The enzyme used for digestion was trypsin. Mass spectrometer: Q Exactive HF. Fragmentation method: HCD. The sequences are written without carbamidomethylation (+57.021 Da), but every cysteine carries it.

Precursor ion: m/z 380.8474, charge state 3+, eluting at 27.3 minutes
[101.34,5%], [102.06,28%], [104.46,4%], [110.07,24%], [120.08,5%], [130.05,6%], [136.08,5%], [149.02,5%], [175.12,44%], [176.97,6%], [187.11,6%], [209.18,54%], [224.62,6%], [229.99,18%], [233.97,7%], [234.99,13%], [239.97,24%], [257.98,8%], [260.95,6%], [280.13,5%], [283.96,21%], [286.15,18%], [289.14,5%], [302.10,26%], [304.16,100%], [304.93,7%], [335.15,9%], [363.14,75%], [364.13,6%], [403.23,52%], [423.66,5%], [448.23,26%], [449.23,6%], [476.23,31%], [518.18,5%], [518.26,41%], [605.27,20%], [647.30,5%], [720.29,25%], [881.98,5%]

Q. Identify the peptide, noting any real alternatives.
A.
- ENHIEDVER (99%)

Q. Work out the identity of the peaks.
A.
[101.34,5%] unassigned, [102.06,28%] a1, [104.46,4%] unassigned, [110.07,24%] H immonium, [120.08,5%] unassigned, [130.05,6%] unassigned, [136.08,5%] unassigned, [149.02,5%] unassigned, [175.12,44%] y1, [176.97,6%] unassigned, [187.11,6%] unassigned, [209.18,54%] unassigned, [224.62,6%] unassigned, [229.99,18%] unassigned, [233.97,7%] unassigned, [234.99,13%] unassigned, [239.97,24%] unassigned, [257.98,8%] unassigned, [260.95,6%] unassigned, [280.13,5%] unassigned, [283.96,21%] unassigned, [286.15,18%] y2-H2O, [289.14,5%] unassigned, [302.10,26%] unassigned, [304.16,100%] y2, [304.93,7%] unassigned, [335.15,9%] unassigned, [363.14,75%] b3-H2O, [364.13,6%] unassigned, [403.23,52%] y3, [423.66,5%] unassigned, [448.23,26%] unassigned, [449.23,6%] y7++, [476.23,31%] b4-H2O, [518.18,5%] unassigned, [518.26,41%] y4, [605.27,20%] b5-H2O, [647.30,5%] y5, [720.29,25%] b6-H2O, [881.98,5%] unassigned

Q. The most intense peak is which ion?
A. The ion y2 accounts for m/z 304.16: the last 2 residues (ER), charge 1+.

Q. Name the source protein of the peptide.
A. PROP1-like PPR domain-containing protein (At1g19520, A0A654ECT9), residues 397 to 405 (not unique: other genes encoding it, 3).